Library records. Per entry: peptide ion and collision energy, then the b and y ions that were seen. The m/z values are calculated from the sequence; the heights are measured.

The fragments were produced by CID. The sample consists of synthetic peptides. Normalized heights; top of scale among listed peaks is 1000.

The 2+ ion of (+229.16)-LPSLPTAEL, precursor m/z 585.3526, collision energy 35
261.145   78 (y2), 332.182   20 (y3), 343.254   137 (b1), 527.339   39 (b3), 530.282   667 (y5), 640.423   1000 (b4),
643.366   39 (y6), 827.451   98 (y8), 838.524   78 (b6), 909.561   334 (b7), 1038.603   59 (b8)

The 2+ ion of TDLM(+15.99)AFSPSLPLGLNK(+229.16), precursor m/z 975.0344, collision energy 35
376.276   180 (y1), 477.201   30 (b4), 490.319   130 (y2), 548.238   100 (b5), 584.369   20 (y9++), 603.403   40 (y3),
627.885   20 (y10++), 660.424   100 (y4), 695.307   180 (b6), 701.419   30 (y11++), 736.937   40 (y12++), 773.508   40 (y5),
782.339   170 (b7), 810.455   50 (y13++), 866.997   30 (y14++), 870.561   920 (y6), 879.392   40 (b8), 924.511   70 (y15++),
966.424   20 (b9), 983.645   60 (y7), 1070.677   90 (y8), 1079.508   240 (b10), 1167.730   1000 (y9), 1176.561   20 (b11),
1254.762   580 (y10), 1289.645   30 (b12), 1346.666   10 (b13), 1401.830   120 (y11), 1459.750   100 (b14), 1472.867   60 (y12),
1573.793   80 (b15)

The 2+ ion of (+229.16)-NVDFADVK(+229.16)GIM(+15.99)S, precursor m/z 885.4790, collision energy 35
344.213   140 (b1), 443.282   140 (b2), 558.308   940 (b3), 664.342   10 (y10++), 674.387   380 (b8++), 702.898   350 (b9++),
705.377   150 (b4), 713.876   10 (y11++), 759.440   1000 (b10++), 776.414   210 (b5), 780.449   290 (y5), 832.958   380 (b11++),
891.441   570 (b6), 990.509   130 (b7), 994.544   80 (y7), 1065.581   70 (y8), 1212.650   400 (y9), 1327.677   100 (y10),
1347.767   20 (b8), 1404.789   10 (b9), 1426.745   40 (y11), 1517.873   10 (b10)

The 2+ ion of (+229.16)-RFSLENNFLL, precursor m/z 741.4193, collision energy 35
245.186   20 (y2), 386.271   20 (b1), 431.753   40 (b5++), 488.774   20 (b6++), 506.297   10 (y4), 533.340   10 (b2),
545.796   360 (b7++), 619.330   750 (b8++), 620.372   470 (b3), 675.872   1000 (b9++), 862.498   60 (b5), 976.541   20 (b6),
1090.584   40 (b7), 1237.653   60 (b8)

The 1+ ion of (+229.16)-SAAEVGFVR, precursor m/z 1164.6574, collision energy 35
388.239   80 (b2), 459.276   140 (b3), 478.277   30 (y4), 577.346   430 (y5), 588.319   520 (b4), 687.387   370 (b5),
706.388   20 (y6), 744.409   430 (b6), 777.425   50 (y7), 848.462   60 (y8), 891.477   900 (b7), 990.546   1000 (b8)

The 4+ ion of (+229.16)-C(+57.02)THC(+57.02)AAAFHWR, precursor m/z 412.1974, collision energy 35
175.119   80 (y1), 249.632   340 (y3++), 314.657   280 (b3++), 323.166   210 (y4++), 340.161   90 (y8+++), 358.685   110 (y5++),
361.198   930 (y2), 385.847   150 (y9+++), 390.201   120 (b1), 394.204   120 (y6++), 394.673   320 (b4++), 419.530   90 (y10+++),
429.722   270 (y7++), 430.191   440 (b5++), 465.710   680 (b6++), 491.249   230 (b2), 498.257   590 (y3), 501.228   1000 (b7++),
509.737   410 (y8++), 574.763   260 (b8++), 578.267   50 (y9++), 628.307   140 (b3), 643.292   30 (b9++), 645.326   150 (y4),
716.363   100 (y5), 787.400   100 (y6), 788.338   60 (b4), 858.437   20 (y7)

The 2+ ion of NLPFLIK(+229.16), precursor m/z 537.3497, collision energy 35
228.134   30 (b2), 376.276   130 (y1), 423.786   1000 (y5++), 472.255   10 (b4), 480.328   10 (y6++), 489.360   120 (y2),
585.340   70 (b5), 602.444   30 (y3), 698.424   90 (b6), 846.565   140 (y5)

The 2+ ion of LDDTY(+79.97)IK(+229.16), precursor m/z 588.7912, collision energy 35
229.118   40 (b2), 344.145   100 (b3), 376.276   690 (y1), 417.222   240 (y4++), 445.193   140 (b4), 474.736   540 (y5++),
489.360   1000 (y2), 532.249   80 (y6++), 688.223   410 (b5), 732.389   400 (y3), 801.307   230 (b6), 833.437   170 (y4),
948.464   90 (y5), 1063.491   10 (y6)

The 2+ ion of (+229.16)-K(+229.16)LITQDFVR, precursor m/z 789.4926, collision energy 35
274.187   10 (y2), 421.256   700 (y3), 457.826   10 (b4++), 521.855   30 (b5++), 536.283   50 (y4), 579.368   500 (b6++),
587.428   210 (b1), 652.903   230 (b7++), 664.341   40 (y5), 700.512   160 (b2), 702.437   360 (b8++), 765.389   120 (y6),
813.596   130 (b3), 878.473   80 (y7), 914.644   50 (b4), 991.557   210 (y8), 1042.703   50 (b5), 1157.729   1000 (b6),
1304.798   70 (b7), 1403.866   220 (b8)

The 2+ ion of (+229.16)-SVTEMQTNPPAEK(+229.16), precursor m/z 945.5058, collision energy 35
317.202   20 (b1), 376.276   80 (y1), 416.271   20 (b2), 505.318   30 (y2), 517.318   40 (b3), 576.355   50 (y3),
646.361   150 (b4), 673.408   70 (y4), 770.461   1000 (y5), 777.401   130 (b5), 884.504   160 (y6), 905.460   180 (b6),
985.552   140 (y7), 1006.508   180 (b7), 1113.610   40 (y8), 1120.551   450 (b8), 1217.603   60 (b9), 1244.651   110 (y9),
1373.693   10 (y10), 1385.693   10 (b11), 1474.741   40 (y11), 1514.736   50 (b12)

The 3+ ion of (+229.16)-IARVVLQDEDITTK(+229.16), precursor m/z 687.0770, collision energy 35
285.700   50 (b3++), 335.234   10 (b4++), 343.254   40 (b1), 376.276   190 (y1), 384.768   50 (b5++), 414.291   20 (b2),
441.310   60 (b6++), 477.323   280 (y2), 505.340   130 (b7++), 562.853   1000 (b8++), 570.393   20 (b3), 578.371   610 (y3),
627.374   380 (b9++), 669.461   20 (b4), 691.455   320 (y4), 741.430   220 (b11++), 768.529   70 (b5), 791.954   160 (b12++),
806.482   170 (y5), 823.470   20 (y12++), 842.478   40 (b13++), 858.988   90 (y13++), 881.613   60 (b6), 935.525   340 (y6),
1009.672   40 (b7), 1050.552   70 (y7), 1124.699   40 (b8), 1178.610   10 (y8), 1253.741   20 (b9), 1291.694   20 (y9),
1368.768   60 (b10), 1481.853   20 (b11)